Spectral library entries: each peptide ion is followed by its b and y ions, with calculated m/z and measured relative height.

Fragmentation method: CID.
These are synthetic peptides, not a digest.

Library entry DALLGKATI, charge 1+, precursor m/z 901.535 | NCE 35
(300.155,17) b3
(413.239,17) b4
(432.282,7) y4
(470.261,19) b5
(489.303,19) y5
(598.356,17) b6
(602.387,15) y6
(669.393,100) b7
(715.471,9) y7
(770.441,68) b8
(786.508,25) y8

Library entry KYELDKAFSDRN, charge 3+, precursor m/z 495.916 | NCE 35
(289.162,4) y2
(292.166,1) b2
(319.648,1) y5++
(355.167,2) y6++
(404.189,4) y3
(419.214,9) y7++
(421.208,2) b3
(424.729,7) b7++
(476.728,7) y8++
(491.221,8) y4
(533.270,8) y9++
(534.292,4) b4
(541.779,1) b9++
(597.791,23) y10++
(599.293,2) b10++
(638.289,18) y5
(649.319,7) b5
(677.344,2) b11++
(679.323,100) y11++
(709.326,9) y6
(777.414,9) b6

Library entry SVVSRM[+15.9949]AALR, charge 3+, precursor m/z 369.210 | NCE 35
(187.108,11) b2
(410.727,8) y7++
(460.261,100) y8++

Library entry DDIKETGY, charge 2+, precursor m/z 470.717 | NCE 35
(182.081,25) y1
(231.061,31) b2
(239.103,19) y2
(340.150,7) y3
(344.145,28) b3
(355.690,8) y6++
(380.180,3) b7++
(413.203,4) y7++
(597.288,100) y5
(601.283,7) b5
(702.330,23) b6
(710.372,64) y6
(759.352,40) b7

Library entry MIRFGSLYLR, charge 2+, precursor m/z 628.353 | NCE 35
(245.132,5) b2
(288.203,7) y2
(326.195,1) y5++
(346.681,1) b6++
(354.706,4) y6++
(401.233,24) b3
(403.223,3) b7++
(428.240,4) y7++
(451.266,9) y3
(484.755,7) b8++
(506.290,24) y8++
(541.297,5) b9++
(548.301,8) b4
(562.832,20) y9++
(564.350,15) y4
(605.323,32) b5
(651.382,11) y5
(692.355,7) b6
(708.404,43) y6
(805.439,31) b7
(855.472,100) y7
(968.502,55) b8
(1011.573,4) y8
(1081.586,51) b9

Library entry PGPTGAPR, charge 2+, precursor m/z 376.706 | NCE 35
(155.081,7) b2
(175.119,10) y1
(272.172,3) y2
(299.669,100) y6++
(328.180,4) y7++
(343.209,5) y3
(353.182,4) b4
(400.230,18) y4
(410.203,1) b5
(481.241,3) b6
(501.278,8) y5
(598.331,20) y6
(655.352,15) y7

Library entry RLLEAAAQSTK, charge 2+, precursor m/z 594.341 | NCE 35
(248.160,23) y2
(270.192,5) b2
(292.182,1) b5++
(327.700,8) b6++
(335.193,43) y3
(363.219,18) b7++
(383.277,9) b3
(427.248,4) b8++
(463.251,10) y4
(470.764,10) b9++
(512.319,52) b4
(516.290,3) y10++
(521.288,3) b10++
(534.288,20) y5
(583.356,24) b5
(605.325,8) y6
(654.393,77) b6
(676.362,33) y7
(725.430,78) b7
(805.405,8) y8
(853.489,100) b8
(918.489,9) y9
(940.521,53) b9
(1031.573,13) y10
(1041.569,51) b10

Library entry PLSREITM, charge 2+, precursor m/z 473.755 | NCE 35
(150.058,30) y1
(211.144,22) b2
(227.642,5) b4++
(251.106,41) y2
(292.164,8) b5++
(325.171,2) y5++
(348.706,30) b6++
(364.190,2) y3
(399.229,100) b7++
(425.229,5) y7++
(454.277,8) b4
(583.320,13) b5
(649.334,5) y5
(696.404,90) b6
(736.366,98) y6
(797.452,78) b7
(849.450,16) y7

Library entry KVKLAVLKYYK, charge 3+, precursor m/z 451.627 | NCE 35
(147.113,5) y1
(228.171,6) b2
(301.171,3) y4++
(310.176,7) y2
(320.231,6) b6++
(356.266,1) b3
(357.713,21) y5++
(376.773,3) b7++
(407.247,10) y6++
(442.766,9) y7++
(469.350,2) b4
(473.239,33) y3
(499.308,14) y8++
(522.352,6) b9++
(540.387,7) b5
(563.355,53) y9++
(601.334,29) y4
(603.884,51) b10++
(612.889,100) y10++
(639.455,9) b6
(714.419,27) y5
(752.539,8) b7
(813.487,5) y6
(880.634,2) b8
(884.524,7) y7
(997.608,10) y8

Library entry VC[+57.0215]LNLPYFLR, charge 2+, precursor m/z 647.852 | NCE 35
(260.106,18) b2
(288.203,3) y2
(373.190,8) b3
(435.271,4) y3
(487.233,9) b4
(598.335,12) y4
(600.317,32) b5
(695.388,100) y5
(697.370,2) b6
(808.472,19) y6
(860.433,2) b7
(922.515,35) y7
(1007.502,2) b8
(1035.599,44) y8
(1120.586,3) b9

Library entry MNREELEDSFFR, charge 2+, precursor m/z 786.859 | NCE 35
(322.187,2) y2
(402.192,4) b3
(469.256,3) y3
(521.746,1) y8++
(531.234,4) b4
(556.288,100) y4
(626.269,2) b10++
(660.277,14) b5
(664.318,8) y10++
(671.315,22) y5
(721.339,2) y11++
(773.361,5) b6
(800.357,5) y6
(902.404,36) b7
(913.441,16) y7
(1017.431,92) b8
(1042.484,8) y8
(1104.463,5) b9
(1171.527,10) y9
(1251.531,7) b10
(1398.599,8) b11